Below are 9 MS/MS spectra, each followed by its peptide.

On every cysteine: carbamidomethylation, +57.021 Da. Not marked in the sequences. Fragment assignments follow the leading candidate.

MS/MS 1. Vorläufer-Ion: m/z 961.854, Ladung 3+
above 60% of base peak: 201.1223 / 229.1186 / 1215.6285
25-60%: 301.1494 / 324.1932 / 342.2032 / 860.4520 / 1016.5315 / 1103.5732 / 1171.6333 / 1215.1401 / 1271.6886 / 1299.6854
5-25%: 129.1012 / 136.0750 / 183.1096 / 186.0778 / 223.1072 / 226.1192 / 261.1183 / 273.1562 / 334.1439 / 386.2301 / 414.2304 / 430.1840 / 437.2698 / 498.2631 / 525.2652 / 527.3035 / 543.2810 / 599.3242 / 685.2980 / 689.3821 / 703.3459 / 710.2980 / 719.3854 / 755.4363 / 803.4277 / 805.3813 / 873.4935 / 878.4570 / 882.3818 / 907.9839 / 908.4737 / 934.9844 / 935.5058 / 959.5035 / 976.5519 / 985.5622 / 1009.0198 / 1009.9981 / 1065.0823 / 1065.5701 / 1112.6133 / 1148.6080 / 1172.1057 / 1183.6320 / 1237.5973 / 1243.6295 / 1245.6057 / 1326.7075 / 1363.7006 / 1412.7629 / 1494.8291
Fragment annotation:
689.3821 y6
803.4277 y7 +N
860.4520 y8 +G
959.5035 y9 +V
1016.5315 y10 +G
1103.5732 y11 +S
1363.7006 y13 +M(ox)L
907.9839 y17²⁺
1065.0823 y20²⁺ +INS
1171.6333 y23²⁺ +GGV
1215.1401 y24²⁺ +S
1271.6886 y25²⁺ +L
229.1186 b2 +EV
342.2032 b3 +I
755.4363 b8
129.1012 y1-H2O
543.2810 y11-H2O²⁺
1299.6854 y13-CH4SO
324.1932 b3-H2O
437.2698 b4-H2O
1148.6080 b12-H2O
201.1223 a2
226.1192 int(PQ)
301.1494 int(SGGV)
599.3242 int(PQLLM(ox))
Assignment: EVILSGGVINSPQLLM(ox)LSGVGNADDLKK
How sure: 90%
Mods: oxidation on M16
Monoisotopic mass: 2882.5423 Da
Residues whose order the peaks leave open: E1-V2, G6-V8, I9-S11, P12-L15, M16-L17, A23-K28

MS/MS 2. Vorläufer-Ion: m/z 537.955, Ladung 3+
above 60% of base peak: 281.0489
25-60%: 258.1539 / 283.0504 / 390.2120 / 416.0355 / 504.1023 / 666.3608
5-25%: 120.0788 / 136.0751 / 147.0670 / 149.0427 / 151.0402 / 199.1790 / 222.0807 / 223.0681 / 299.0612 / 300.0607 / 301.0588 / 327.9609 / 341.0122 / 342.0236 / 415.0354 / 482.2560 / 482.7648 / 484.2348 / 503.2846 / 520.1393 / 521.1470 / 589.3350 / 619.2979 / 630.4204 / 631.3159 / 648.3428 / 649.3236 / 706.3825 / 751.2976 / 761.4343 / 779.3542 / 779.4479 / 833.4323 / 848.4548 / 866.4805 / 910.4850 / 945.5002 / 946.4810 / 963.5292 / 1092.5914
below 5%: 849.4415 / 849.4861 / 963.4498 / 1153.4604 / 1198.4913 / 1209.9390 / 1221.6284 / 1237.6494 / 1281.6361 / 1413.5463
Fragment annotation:
390.2120 y3 +NTR
666.3608 y5 +YL
779.4479 y6 +I
866.4805 y7 +S
963.5292 y8 +P
649.3236 b6
946.4810 b9 +PSI
258.1539 y2-H2O
648.3428 y5-H2O
761.4343 y6-H2O
848.4548 y7-H2O
849.4415 y7-NH3
1092.5914 y9-H2O
484.2348 b5-H2O
631.3159 b6-H2O
120.0788 immonium F
136.0751 immonium Y
Assignment: ESTALFPSIYLNTR
How sure: 90%
Mods: none
Monoisotopic mass: 1610.8304 Da
Residues whose order the peaks leave open: E1-F6, Y10-L11, N12-R14

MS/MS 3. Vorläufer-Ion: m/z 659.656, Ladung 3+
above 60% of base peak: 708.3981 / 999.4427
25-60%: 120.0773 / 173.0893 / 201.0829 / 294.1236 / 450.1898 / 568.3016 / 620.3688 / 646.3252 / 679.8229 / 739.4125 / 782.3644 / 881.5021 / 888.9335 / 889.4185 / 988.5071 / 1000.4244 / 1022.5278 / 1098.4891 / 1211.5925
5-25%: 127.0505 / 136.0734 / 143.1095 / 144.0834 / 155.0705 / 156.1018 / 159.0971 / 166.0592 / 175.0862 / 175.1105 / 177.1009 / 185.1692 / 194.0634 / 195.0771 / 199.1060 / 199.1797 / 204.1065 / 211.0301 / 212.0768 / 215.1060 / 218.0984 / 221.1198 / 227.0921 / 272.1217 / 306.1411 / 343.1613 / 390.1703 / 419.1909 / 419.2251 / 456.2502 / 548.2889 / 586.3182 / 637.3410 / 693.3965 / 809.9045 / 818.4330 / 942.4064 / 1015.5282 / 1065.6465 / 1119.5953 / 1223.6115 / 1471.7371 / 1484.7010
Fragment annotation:
942.4064 y7
999.4427 y8 +G
1098.4891 y9 +V
1211.5925 y10 +L
679.8229 y11²⁺ +F
1471.7371 y12 +L
809.9045 y13²⁺ +F
888.9335 y15²⁺ +SA
173.0893 a2
Assignment: AESAFLFLVGQDDHNWK
How sure: 99%
Mods: none
Monoisotopic mass: 1975.9428 Da
Residues whose order the peaks leave open: A1-E2, S3-A4, Q11-K17

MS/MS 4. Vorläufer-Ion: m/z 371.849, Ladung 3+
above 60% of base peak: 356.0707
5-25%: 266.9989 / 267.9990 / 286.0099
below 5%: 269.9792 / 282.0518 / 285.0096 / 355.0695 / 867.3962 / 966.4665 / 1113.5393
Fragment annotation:
867.3962 y6
966.4665 y7 +V
1113.5393 precursor
Assignment: FVEEYDRR
How sure: 90%
Mods: none
Monoisotopic mass: 1112.5251 Da
Residues whose order the peaks leave open: E3-R8

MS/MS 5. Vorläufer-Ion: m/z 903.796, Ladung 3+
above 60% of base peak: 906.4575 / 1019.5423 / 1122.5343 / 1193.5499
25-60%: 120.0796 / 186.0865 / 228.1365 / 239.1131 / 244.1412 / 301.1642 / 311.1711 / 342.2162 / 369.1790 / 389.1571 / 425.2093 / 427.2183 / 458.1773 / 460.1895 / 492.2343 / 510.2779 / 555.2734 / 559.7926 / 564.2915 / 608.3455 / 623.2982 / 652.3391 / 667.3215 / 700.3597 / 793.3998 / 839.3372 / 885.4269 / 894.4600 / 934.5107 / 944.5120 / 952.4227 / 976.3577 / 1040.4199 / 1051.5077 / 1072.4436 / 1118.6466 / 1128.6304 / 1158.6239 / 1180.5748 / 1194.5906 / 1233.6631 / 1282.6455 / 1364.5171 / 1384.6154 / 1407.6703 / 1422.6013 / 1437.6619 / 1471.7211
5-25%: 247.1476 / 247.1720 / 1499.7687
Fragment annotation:
564.2915 y5
839.3372 y7 +DC
952.4227 y8 +I
1051.5077 y9 +V
1122.5343 y10 +A
1193.5499 y11 +A
239.1131 b2 +HT
906.4575 b8
1019.5423 b9 +I
510.2779 b9²⁺
1158.6239 b23²⁺
700.3597 b14-H2O²⁺
1499.7687 b15-NH3
186.0865 int(AGG)
427.2183 int(PELS)
555.2734 int(PELSQ)
Assignment: HTPELSQLIVNAGGVAAVIDCIGSCK
How sure: 90%
Mods: only the fixed ones
Monoisotopic mass: 2708.3626 Da
Residues whose order the peaks leave open: H1-T2, P3-L8, V10-V15, D20-C21, I22-G23, S24-K26

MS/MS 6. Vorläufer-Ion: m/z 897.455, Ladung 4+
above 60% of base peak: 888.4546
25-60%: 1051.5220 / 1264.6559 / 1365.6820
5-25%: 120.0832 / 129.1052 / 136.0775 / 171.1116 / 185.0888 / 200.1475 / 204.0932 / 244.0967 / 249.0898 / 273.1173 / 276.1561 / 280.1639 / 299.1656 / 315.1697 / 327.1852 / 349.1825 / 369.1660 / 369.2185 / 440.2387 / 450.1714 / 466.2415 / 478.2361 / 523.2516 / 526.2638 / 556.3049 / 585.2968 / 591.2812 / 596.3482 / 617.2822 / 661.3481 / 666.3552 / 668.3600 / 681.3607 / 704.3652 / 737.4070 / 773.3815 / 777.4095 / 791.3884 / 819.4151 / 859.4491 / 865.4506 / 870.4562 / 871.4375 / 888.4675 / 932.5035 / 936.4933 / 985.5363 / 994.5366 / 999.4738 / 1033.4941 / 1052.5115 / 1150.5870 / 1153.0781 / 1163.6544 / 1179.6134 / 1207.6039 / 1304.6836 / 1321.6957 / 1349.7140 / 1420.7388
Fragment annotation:
349.1825 y3 +SSR
591.2812 y5 +NQ
704.3652 y6 +L
791.3884 y7 +S
888.4546 y8 +P
1051.5220 y9 +Y
526.2638 y9²⁺
1150.5870 y10 +V
1207.6039 y11 +G
1365.6820 y13 +TG
171.1116 b2 +VA
556.3049 b6
1349.7140 b14
1420.7388 b15 +A
859.4491 b18²⁺ +PSL
994.5366 b21²⁺ +AQA
773.3815 y7-H2O
870.4562 y8-H2O
871.4375 y8-NH3
1033.4941 y9-H2O
666.3552 b7-H2O
985.5363 b21-H2O²⁺
1153.0781 b24-H2O²⁺
249.0898 int(M(ox)T)
273.1173 int(ASN)
136.0775 immonium Y
Assignment: VASNLAQSLATHGVAPSLAQASM(ox)TGGVYPSLNQSSR
How sure: 90%
Mods: oxidation on M23
Monoisotopic mass: 3585.7846 Da
Residues whose order the peaks leave open: V1-A2, S3-A6, Q7-V14, P16-L18, A19-A21, S22-M23, T24-G25, N32-Q33, S34-R36

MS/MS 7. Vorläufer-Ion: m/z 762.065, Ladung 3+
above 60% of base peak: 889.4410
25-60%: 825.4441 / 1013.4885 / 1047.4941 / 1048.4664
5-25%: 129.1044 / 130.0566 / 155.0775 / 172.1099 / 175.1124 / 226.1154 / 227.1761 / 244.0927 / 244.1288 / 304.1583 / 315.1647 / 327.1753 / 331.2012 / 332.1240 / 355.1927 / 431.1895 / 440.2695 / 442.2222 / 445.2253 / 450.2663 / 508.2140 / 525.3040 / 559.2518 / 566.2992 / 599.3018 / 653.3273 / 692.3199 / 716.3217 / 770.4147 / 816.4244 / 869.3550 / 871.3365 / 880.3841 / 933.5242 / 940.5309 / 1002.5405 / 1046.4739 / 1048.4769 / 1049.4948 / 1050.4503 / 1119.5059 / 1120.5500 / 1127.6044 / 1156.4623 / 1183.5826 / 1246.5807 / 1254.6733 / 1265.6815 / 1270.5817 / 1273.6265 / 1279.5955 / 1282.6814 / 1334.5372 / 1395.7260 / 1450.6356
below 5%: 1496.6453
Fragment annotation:
331.2012 y3 +PSK
889.4410 y8
445.2253 y8²⁺
1002.5405 y9 +L
1273.6265 y12 +GDV
816.4244 y16²⁺
355.1927 b4
525.3040 b6 +LG
1183.5826 b13
1282.6814 b14 +V
1395.7260 b15 +L
442.2222 y4-NH3
825.4441 y8-CH4SO
450.2663 b5-H2O
1254.6733 a14
244.0927 int(AGD)
315.1647 int(SVAG)
332.1240 int(PSM(ox))
559.2518 int(PSM(ox)VQ)
Assignment: VAPSLGQTSVAGDVLPSM(ox)VQPSK
How sure: 90%
Mods: oxidation on M18
Monoisotopic mass: 2283.1780 Da
Residues whose order the peaks leave open: V1-S4, L5-G6, T8-A11, G12-D13, P16-Q20, P21-K23

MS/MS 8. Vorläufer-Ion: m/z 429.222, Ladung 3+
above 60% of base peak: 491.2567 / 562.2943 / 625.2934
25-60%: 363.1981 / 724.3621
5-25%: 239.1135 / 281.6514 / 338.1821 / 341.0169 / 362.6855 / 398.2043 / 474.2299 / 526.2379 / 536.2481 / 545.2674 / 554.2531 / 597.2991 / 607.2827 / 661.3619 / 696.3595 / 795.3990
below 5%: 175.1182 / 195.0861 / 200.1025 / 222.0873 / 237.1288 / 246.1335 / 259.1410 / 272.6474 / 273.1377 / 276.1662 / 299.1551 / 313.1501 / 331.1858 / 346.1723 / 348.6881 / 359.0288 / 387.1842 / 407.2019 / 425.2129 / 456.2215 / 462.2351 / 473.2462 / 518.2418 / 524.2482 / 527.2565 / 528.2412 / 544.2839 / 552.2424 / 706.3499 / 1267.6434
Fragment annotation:
175.1182 y1 +R
276.1662 y2 +T
363.1981 y3 +S
491.2567 y4 +Q
246.1335 y4²⁺
562.2943 y5 +A
281.6514 y5²⁺
661.3619 y6 +V
331.1858 y6²⁺
239.1135 b2 +TH
338.1821 b3 +V
425.2129 b4 +S
554.2531 b5 +E
625.2934 b6 +A
313.1501 b6²⁺
724.3621 b7 +V
362.6855 b7²⁺
795.3990 b8 +A
398.2043 b8²⁺
462.2351 b9²⁺ +Q
259.1410 y2-NH3
346.1723 y3-NH3
473.2462 y4-H2O
474.2299 y4-NH3
237.1288 y4-H2O²⁺
544.2839 y5-H2O
545.2674 y5-NH3
272.6474 y5-H2O²⁺
273.1377 y5-NH3²⁺
407.2019 b4-H2O
536.2481 b5-H2O
607.2827 b6-H2O
706.3499 b7-H2O
597.2991 a6
200.1025 int(AQ)
387.1842 int(VSEA)
Assignment: THVSEAVAQSTR
How sure: 99%
Mods: none
Monoisotopic mass: 1284.6422 Da
Residues whose order the peaks leave open: T1-H2

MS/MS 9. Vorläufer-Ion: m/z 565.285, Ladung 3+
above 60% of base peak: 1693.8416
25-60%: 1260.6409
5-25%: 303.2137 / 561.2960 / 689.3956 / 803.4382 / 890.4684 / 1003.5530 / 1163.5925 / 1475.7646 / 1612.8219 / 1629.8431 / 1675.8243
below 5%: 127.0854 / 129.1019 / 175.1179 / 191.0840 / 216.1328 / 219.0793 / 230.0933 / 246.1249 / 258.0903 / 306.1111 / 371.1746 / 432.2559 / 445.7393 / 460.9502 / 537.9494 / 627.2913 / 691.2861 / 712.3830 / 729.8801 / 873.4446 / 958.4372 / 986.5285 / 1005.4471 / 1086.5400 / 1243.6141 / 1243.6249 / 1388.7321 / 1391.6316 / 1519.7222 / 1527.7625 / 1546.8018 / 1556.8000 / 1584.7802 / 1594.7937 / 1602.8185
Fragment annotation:
175.1179 y1 +R
303.2137 y2 +K
432.2559 y3 +E
561.2960 y4 +E
689.3956 y5 +K
803.4382 y6 +N
890.4684 y7 +S
445.7393 y7²⁺
1003.5530 y8 +I
1163.5925 y9 +C
1260.6409 y10 +P
1388.7321 y11 +K
1475.7646 y12 +S
1546.8018 y13 +A
219.0793 b2 +M(ox)A
306.1111 b3 +S
691.2861 b6 +KPC
1005.4471 b9 +ISN
1391.6316 b12 +KEE
1519.7222 b13 +K
873.4446 y7-NH3
986.5285 y8-NH3
1243.6141 y10-NH3
729.8801 y12-NH3²⁺
627.2913 b6-CH4SO
191.0840 a2
1693.8416 precursor
216.1328 int(SK)
230.0933 int(PC-CO)
258.0903 int(PC)
371.1746 int(PCI)
Assignment: M(ox)ASKPCISNKEEKR
How sure: 99%
Mods: oxidation on M1
Monoisotopic mass: 1692.8287 Da
Residues whose order the peaks leave open: none

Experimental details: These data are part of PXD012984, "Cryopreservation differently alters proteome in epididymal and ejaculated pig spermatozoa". The sample was taken from Sus scrofa domesticus. The study compares the proteome of fresh and frozen-thawed boar spermatozoa taken from the cauda epididymis and from the ejaculate of the same boars, which differ in how well they survive freezing. Four sperm sources (fresh and frozen-thawed, epididymal and ejaculated) were quantified by SWATH with three technical replicates each. Conditions of this sample: material: spermatozoa. Digestion enzyme: trypsin. Acquisition instrument: TripleTOF 5600.